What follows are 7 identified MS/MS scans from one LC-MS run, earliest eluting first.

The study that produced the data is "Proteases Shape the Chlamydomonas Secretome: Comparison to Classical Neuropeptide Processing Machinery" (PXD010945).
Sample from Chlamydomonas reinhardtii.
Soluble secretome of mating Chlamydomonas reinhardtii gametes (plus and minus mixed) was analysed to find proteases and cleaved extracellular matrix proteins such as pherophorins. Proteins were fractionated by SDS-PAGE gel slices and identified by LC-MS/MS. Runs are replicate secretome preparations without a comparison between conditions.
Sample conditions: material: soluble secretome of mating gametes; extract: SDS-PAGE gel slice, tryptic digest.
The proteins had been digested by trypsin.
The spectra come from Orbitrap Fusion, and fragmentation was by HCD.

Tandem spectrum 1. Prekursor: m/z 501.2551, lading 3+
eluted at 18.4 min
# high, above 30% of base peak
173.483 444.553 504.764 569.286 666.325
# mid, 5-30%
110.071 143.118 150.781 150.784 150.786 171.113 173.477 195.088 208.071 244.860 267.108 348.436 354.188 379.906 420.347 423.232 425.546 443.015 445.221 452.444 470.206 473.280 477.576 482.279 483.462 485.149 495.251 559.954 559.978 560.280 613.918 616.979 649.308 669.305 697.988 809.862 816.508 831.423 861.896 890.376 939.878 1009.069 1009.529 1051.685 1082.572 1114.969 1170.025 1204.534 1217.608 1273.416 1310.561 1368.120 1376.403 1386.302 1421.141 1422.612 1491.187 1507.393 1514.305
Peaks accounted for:
- y8^2, 423.232
- y9^2, 504.764
- y10^2, 569.286
- y11^3, 425.546
- y12^2, 666.325
- y12^3, 444.553
- y13^3, 477.576
- b2, 171.113
- y10-H2O^2, 560.280
- a2, 143.118
- precursor-H2O^3, 495.251
- Imm-H, 110.071
Proposed peptide: AVGHEYGTTTGRPR
Confidence: 0.90
Not ruled out: n/a

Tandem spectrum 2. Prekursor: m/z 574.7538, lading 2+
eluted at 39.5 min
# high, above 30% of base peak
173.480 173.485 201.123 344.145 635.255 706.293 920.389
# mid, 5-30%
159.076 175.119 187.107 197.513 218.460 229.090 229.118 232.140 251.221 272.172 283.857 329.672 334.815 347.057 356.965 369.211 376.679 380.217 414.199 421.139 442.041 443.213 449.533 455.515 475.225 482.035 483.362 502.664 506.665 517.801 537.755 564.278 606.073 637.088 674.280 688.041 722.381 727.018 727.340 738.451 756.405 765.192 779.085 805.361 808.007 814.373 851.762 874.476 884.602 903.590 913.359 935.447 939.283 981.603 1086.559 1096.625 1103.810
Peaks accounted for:
- y1, 175.119
- y2, 232.140
- y5, 475.225
- y6, 635.255
- y7, 706.293
- y8, 805.361
- y9, 920.389
- b2, 229.118
- b3, 344.145
- b4, 443.213
- b6, 674.280
- a2, 201.123
Proposed peptide: DIDVAC[Carbamidomethyl]GADGR
Confidence: 0.99
Not ruled out: n/a

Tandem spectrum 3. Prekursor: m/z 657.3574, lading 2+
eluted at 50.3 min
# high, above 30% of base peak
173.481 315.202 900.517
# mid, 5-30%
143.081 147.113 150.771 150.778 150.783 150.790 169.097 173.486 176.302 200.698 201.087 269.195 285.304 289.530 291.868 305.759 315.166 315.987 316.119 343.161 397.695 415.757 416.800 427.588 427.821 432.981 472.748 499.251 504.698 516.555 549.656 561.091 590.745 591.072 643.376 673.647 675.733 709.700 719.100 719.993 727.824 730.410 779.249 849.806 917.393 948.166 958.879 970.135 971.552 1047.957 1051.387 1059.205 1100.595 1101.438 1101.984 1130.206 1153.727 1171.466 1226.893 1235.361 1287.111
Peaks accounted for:
- y1, 147.113
- y3, 315.202
- y7, 643.376
- y8, 730.410
- y10, 900.517
- y11, 971.552
- y12, 1100.595
- b2, 143.081
- b4, 343.161
- a4, 315.166
Proposed peptide: AAAEAGLSTGGIPAK
Confidence: 0.99
Not ruled out: n/a

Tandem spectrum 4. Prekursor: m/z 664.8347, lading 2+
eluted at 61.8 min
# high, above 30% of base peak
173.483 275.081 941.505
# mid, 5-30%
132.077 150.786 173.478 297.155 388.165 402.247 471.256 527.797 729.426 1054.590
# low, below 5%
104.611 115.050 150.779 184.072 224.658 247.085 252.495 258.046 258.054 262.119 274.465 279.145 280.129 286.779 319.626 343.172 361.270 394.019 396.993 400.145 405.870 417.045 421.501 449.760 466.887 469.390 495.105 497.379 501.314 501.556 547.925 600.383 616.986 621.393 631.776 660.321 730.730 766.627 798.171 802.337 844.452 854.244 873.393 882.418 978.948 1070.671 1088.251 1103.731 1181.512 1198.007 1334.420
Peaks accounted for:
- y3, 402.247
- y4, 501.314
- y5, 600.383
- y6, 729.426
- y7, 844.452
- y8, 941.505
- y8^2, 471.256
- y9, 1054.590
- y9^2, 527.797
- b2, 275.081
- b3, 388.165
- b2-NH3, 258.054
- a2, 247.085
Proposed peptide: NC[Carbamidomethyl]LPDEVVVQR
Confidence: 0.99
Not ruled out: n/a

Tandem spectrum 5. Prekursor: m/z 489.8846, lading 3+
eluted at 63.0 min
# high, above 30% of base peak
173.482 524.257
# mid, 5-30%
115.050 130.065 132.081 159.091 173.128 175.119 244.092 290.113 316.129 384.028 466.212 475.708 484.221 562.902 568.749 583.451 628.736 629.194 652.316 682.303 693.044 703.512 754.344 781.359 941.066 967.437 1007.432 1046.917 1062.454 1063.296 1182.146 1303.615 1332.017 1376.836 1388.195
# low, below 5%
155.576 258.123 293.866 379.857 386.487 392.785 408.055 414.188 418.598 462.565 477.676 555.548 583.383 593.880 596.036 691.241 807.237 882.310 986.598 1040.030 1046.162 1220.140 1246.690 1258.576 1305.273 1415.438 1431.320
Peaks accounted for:
- y1, 175.119
- y4, 524.257
- y5, 652.316
- y6, 781.359
- y7, 967.437
- y7^2, 484.221
- b2, 115.050
- b3, 244.092
- y7-NH3^2, 475.708
- y8-NH3^2, 568.749
- Imm-W, 159.091
Proposed peptide: GGEAWWEQPHDR
Confidence: 0.99
Not ruled out: n/a

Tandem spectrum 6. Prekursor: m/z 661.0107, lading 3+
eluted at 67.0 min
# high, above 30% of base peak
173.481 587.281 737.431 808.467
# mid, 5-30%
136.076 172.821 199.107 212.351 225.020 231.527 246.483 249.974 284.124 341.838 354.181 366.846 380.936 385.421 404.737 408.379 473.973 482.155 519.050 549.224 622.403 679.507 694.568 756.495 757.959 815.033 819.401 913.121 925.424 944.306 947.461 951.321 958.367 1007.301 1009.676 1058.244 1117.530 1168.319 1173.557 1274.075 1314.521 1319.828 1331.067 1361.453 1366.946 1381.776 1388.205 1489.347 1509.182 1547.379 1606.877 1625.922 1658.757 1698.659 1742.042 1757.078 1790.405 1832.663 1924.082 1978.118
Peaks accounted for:
- y7, 819.401
- y9, 947.461
- y11, 1173.557
- y11^2, 587.281
- b6, 622.403
- b7, 737.431
- b8, 808.467
- b8^2, 404.737
- internal DAP, 284.124
Proposed peptide: RPLLAADAPEGADMQQVAK
Confidence: 0.90
Not ruled out: n/a

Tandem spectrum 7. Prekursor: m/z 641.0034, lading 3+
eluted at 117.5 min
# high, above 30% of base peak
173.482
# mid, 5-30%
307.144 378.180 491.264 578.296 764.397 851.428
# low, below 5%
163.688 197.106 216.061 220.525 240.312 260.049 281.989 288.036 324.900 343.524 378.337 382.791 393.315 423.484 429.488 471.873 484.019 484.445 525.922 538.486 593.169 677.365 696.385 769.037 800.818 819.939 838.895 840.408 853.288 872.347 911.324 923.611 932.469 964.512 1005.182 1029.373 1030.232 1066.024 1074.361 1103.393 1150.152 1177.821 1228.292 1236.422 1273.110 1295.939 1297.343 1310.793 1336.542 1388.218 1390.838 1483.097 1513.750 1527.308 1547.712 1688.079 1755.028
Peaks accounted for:
- y2, 307.144
- y3, 378.180
- y4, 491.264
- y5, 578.296
- y6, 677.365
- y7, 764.397
- y8, 851.428
- y9, 964.512
- b9-H2O, 840.408
Proposed peptide: GTIDGELATVISSVSLAC[Carbamidomethyl]K
Confidence: 0.90
Not ruled out: n/a